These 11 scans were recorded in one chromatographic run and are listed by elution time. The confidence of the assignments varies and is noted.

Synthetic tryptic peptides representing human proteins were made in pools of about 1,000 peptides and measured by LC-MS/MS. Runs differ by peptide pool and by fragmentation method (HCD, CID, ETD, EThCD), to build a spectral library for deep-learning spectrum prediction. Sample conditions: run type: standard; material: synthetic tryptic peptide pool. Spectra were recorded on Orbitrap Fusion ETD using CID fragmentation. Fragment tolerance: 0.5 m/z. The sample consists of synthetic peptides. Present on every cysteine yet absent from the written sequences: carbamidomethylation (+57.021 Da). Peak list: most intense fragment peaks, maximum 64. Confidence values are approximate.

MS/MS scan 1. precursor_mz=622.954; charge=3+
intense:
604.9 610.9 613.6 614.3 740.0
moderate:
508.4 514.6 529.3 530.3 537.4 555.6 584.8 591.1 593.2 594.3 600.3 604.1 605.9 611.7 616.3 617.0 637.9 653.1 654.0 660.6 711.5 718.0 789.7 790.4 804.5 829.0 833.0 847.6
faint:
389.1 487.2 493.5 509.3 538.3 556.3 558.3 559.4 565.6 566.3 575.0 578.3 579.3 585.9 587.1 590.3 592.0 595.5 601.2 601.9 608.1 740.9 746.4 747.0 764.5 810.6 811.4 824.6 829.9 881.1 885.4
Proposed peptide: DSGEGFSQGSHLQPHQR
How sure: 99%
Specificity: one end was not made by the enzyme
Annotated peaks:
537.4: y(4)
530.3: y(9)++
594.3: y(10)++ +Q
637.9: y(11)++ +S
711.5: y(12)++ +F
740.0: y(13)++ +G
804.5: y(14)++ +E
833.0: y(15)++ +G
389.1: b(4)
593.2: b(6) +GF
601.9: b(12)++
538.3: y(4) M+1

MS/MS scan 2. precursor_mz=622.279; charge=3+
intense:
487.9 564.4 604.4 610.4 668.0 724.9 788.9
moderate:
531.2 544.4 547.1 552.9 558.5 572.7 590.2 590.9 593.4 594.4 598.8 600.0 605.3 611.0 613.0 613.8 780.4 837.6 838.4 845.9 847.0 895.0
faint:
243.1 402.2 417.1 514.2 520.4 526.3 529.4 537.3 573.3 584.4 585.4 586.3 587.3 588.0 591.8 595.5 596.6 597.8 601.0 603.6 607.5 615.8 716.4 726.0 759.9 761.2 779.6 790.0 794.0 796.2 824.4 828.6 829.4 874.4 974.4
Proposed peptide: SSNQNSCLPSHELTHPG
How sure: 99%
Specificity: one end was not made by the enzyme
Annotated peaks:
974.4: y(9)
487.9: y(9)++
544.4: y(10)++ +L
668.0: y(12)++ +SC
724.9: y(13)++ +N
788.9: y(14)++ +Q
845.9: y(15)++ +N
564.4: y(15)+++
593.4: y(16)+++ +S
417.1: b(4)
531.2: b(5) +N
514.2: b(5)-NH3
761.2: b(7)-NH3
874.4: b(8)-NH3
529.4: b(10)-H2O++
590.2: a(6)
597.8: b(11)-H2O++ or b(16)+++

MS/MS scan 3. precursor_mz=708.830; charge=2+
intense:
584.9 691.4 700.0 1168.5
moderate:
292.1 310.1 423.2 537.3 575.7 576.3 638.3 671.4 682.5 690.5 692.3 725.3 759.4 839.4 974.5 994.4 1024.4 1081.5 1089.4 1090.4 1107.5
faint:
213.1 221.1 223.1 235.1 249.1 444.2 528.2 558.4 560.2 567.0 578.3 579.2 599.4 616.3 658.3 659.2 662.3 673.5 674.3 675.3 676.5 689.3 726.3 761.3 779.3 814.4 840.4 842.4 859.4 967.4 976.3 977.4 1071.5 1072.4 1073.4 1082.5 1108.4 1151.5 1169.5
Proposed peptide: TFSGGQNSTNLPHG
How sure: 99%
Specificity: one end was not made by the enzyme
Annotated peaks:
213.1: y(2) +HG
310.1: y(3) +P
423.2: y(4) +L
537.3: y(5) +N
638.3: y(6) +T
725.3: y(7) +S
839.4: y(8) +N
967.4: y(9) +Q
1024.4: y(10) +G
1081.5: y(11) +G
1168.5: y(12) +S
584.9: y(12)++
658.3: y(13)++ +F
249.1: b(2) +TF
578.3: b(6)
779.3: b(8) +NS
994.4: b(10) +TN
1107.5: b(11) +L
671.4: b(13)++ +PH
292.1: y(3)-H2O
1151.5: y(12)-NH3
575.7: y(12)-H2O++
560.2: b(6)-H2O
674.3: b(7)-H2O
761.3: b(8)-H2O
976.3: b(10)-H2O
977.4: b(10)-NH3
1089.4: b(11)-H2O
1090.4: b(11)-NH3
221.1: a(2)
700.0: p-H2O++
726.3: y(7) M+1
840.4: y(8) M+1
1082.5: y(11) M+1
1108.4: b(11) M+1
1169.5: y(12) M+1

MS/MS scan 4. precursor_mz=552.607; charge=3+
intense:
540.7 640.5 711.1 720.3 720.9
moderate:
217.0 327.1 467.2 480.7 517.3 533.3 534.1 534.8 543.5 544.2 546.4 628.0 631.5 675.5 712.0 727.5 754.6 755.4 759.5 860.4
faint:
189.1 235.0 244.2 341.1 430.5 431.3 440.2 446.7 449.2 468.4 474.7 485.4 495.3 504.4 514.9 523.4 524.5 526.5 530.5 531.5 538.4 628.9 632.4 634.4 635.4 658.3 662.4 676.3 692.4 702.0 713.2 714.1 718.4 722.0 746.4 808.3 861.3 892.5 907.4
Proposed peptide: SECGKSFTQNSGLIK
How sure: 99%
Specificity: one end was not made by the enzyme
Annotated peaks:
517.3: y(5)
759.5: y(7) +QN
860.4: y(8) +T
640.5: y(12)++
720.3: y(13)++ +C
480.7: y(13)+++
217.0: b(2) +SE
449.2: b(8)++
544.2: b(5)-H2O
189.1: a(2)
631.5: y(6) or y(12)-H2O++
861.3: y(8) M+1

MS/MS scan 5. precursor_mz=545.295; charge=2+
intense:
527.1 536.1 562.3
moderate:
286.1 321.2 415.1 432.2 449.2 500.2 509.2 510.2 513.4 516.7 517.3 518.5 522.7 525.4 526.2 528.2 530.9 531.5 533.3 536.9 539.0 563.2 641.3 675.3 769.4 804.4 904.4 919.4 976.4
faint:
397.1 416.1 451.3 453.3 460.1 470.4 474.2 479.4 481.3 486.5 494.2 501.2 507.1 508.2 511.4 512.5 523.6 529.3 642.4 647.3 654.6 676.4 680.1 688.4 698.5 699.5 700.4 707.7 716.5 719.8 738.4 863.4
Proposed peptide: LGDEILQSSK
How sure: 99%
Specificity: one end was not made by the enzyme
Annotated peaks:
321.2: y(3) +SSK
449.2: y(4) +Q
562.3: y(5) +L
675.3: y(6) +I
804.4: y(7) +E
919.4: y(8) +D
976.4: y(9) +G
286.1: b(3) +LGD
415.1: b(4) +E
641.3: b(6) +IL
769.4: b(7) +Q
397.1: b(4)-H2O
510.2: b(5)-H2O
500.2: a(5)
536.1: p-H2O++
563.2: y(5) M+1
642.4: b(6) M+1
676.4: y(6) M+1

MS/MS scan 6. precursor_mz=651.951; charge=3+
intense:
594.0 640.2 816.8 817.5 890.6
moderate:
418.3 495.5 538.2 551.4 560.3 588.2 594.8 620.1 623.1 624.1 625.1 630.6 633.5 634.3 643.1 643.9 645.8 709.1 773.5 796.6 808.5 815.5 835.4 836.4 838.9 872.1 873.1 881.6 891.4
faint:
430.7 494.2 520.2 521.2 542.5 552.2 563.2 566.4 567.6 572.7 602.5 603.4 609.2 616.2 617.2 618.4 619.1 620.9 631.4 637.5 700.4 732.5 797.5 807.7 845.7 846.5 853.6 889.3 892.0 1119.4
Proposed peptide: SSM[Oxidation]SEVHTDEPEDFISK
How sure: 99%
Specificity: one end was not made by the enzyme
Annotated peaks:
494.2: y(4)
835.4: y(7) +PED
418.3: y(7)++
709.1: y(12)++
773.5: y(13)++ +E
816.8: y(14)++ +S
890.6: y(15)++ +M[Oxidation]
594.0: y(15)+++
623.1: y(16)+++ +S
538.2: b(5)
1119.4: b(10)
560.3: b(10)++
520.2: b(5)-H2O
551.4: b(10)-H2O++
836.4: y(7) M+1

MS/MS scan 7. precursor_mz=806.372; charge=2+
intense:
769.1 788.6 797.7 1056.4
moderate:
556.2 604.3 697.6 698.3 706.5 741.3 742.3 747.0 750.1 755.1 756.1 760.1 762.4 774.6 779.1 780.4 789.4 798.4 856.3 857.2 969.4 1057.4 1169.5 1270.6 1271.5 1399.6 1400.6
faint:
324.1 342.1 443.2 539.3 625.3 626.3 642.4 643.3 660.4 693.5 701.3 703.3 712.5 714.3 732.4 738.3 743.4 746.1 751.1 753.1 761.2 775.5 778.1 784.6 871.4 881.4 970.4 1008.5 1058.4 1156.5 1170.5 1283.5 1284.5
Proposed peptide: LSQNLSLDHFDEHG
How sure: 99%
Specificity: one end was not made by the enzyme
Annotated peaks:
342.1: y(3) +EHG
604.3: y(5) +FD
741.3: y(6) +H
856.3: y(7) +D
969.4: y(8) +L
1056.4: y(9) +S
1169.5: y(10) +L
1283.5: y(11) +N
642.4: y(11)++
706.5: y(12)++ +Q
443.2: b(4)
556.2: b(5) +L
643.3: b(6) +S
871.4: b(8) +LD
1008.5: b(9) +H
1270.6: b(11) +FD
1399.6: b(12) +E
769.1: b(13)++ +H
324.1: y(3)-H2O
539.3: b(5)-NH3
625.3: b(6)-H2O
738.3: b(7)-H2O
797.7: p-H2O++
857.2: y(7) M+1
970.4: y(8) M+1
1057.4: y(9) M+1
1170.5: y(10) M+1
1271.5: b(11) M+1
1284.5: y(11) M+1
1400.6: b(12) M+1

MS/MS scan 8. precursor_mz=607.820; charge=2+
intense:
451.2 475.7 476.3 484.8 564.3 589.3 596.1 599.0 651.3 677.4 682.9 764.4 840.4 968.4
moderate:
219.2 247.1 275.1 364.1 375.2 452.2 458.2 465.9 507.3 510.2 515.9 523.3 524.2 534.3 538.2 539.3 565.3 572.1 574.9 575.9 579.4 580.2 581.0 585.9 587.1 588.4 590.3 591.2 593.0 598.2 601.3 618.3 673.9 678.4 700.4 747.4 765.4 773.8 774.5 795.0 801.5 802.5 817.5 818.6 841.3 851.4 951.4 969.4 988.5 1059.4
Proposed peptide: FVQYLISAHH
How sure: 99%
Specificity: one end was not made by the enzyme
Annotated peaks:
364.1: y(3) +AHH
451.2: y(4) +S
564.3: y(5) +I
677.4: y(6) +L
840.4: y(7) +Y
968.4: y(8) +Q
484.8: y(8)++
534.3: y(9)++ +V
247.1: b(2) +FV
375.2: b(3) +Q
538.2: b(4) +Y
651.3: b(5) +L
764.4: b(6) +I
851.4: b(7) +S
1059.4: b(9) +AH
275.1: y(2)-H2O
747.4: b(6)-NH3
219.2: a(2)
510.2: a(4)
599.0: p-H2O++
452.2: y(4) M+1
539.3: b(4) M+1
565.3: y(5) M+1
678.4: y(6) M+1
765.4: b(6) M+1
841.3: y(7) M+1
969.4: y(8) M+1

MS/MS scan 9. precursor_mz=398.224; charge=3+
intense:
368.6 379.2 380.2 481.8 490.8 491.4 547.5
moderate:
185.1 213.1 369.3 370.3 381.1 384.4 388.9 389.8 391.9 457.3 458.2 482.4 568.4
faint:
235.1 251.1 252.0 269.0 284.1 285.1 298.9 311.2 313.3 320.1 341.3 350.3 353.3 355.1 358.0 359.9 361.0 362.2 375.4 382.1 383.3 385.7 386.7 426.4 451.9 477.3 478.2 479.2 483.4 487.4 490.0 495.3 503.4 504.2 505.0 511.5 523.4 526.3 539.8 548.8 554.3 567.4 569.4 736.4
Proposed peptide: VLEDPLELHK
How sure: 99%
Specificity: one end was not made by the enzyme
Annotated peaks:
284.1: y(2) +HK
526.3: y(4) +EL
736.4: y(6) +PL
368.6: y(6)++
426.4: y(7)++ +D
490.8: y(8)++ +E
547.5: y(9)++ +L
213.1: b(2) +VL
457.3: b(4) +ED
554.3: b(5) +P
379.2: y(3)-H2O
185.1: a(2)

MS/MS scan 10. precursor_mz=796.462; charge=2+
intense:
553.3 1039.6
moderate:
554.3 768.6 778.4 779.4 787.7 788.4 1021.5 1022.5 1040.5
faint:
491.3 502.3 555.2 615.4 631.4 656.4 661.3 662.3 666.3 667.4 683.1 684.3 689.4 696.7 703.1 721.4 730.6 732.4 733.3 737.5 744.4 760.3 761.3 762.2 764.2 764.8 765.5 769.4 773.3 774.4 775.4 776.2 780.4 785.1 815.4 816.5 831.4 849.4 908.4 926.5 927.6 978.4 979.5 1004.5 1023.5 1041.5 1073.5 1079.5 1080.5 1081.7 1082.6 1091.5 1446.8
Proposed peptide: LAALSSLQAALPPSPR
How sure: 55%
Annotated peaks:
553.3: y(5)
666.3: y(6) +L
737.5: y(7) +A
656.4: b(7)
926.5: b(10) +QAA
1039.6: b(11) +L
908.4: b(10)-H2O
1021.5: b(11)-H2O
787.7: p-H2O++
554.3: y(5) M+1
667.4: y(6) M+1
927.6: b(10) M+1
1040.5: b(11) M+1

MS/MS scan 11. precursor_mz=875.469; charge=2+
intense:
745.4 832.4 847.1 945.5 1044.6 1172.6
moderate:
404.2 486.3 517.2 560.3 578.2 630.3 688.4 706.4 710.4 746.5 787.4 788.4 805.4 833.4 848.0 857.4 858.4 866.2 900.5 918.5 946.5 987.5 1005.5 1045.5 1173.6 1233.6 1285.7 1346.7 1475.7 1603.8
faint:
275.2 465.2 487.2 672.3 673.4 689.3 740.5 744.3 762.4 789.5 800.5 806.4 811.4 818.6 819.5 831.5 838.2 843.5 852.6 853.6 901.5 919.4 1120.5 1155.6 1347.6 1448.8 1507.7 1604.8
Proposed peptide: ATEYIQVLSDLLEGAK
How sure: 99%
Specificity: one end was not made by the enzyme
Annotated peaks:
275.2: y(3) +GAK
404.2: y(4) +E
517.2: y(5) +L
630.3: y(6) +L
745.4: y(7) +D
832.4: y(8) +S
945.5: y(9) +L
1044.6: y(10) +V
1172.6: y(11) +Q
1285.7: y(12) +I
1448.8: y(13) +Y
465.2: b(4)
578.2: b(5) +I
706.4: b(6) +Q
805.4: b(7) +V
918.5: b(8) +L
1005.5: b(9) +S
1120.5: b(10) +D
1233.6: b(11) +L
1346.7: b(12) +L
1475.7: b(13) +E
1603.8: b(15) +GA
1155.6: y(11)-NH3
560.3: b(5)-H2O
688.4: b(6)-H2O
787.4: b(7)-H2O
900.5: b(8)-H2O
987.5: b(9)-H2O
866.2: p-H2O++
746.5: y(7) M+1
806.4: b(7) M+1
833.4: y(8) M+1
919.4: b(8) M+1
946.5: y(9) M+1
1045.5: y(10) M+1
1173.6: y(11) M+1
1347.6: b(12) M+1
1604.8: b(15) M+1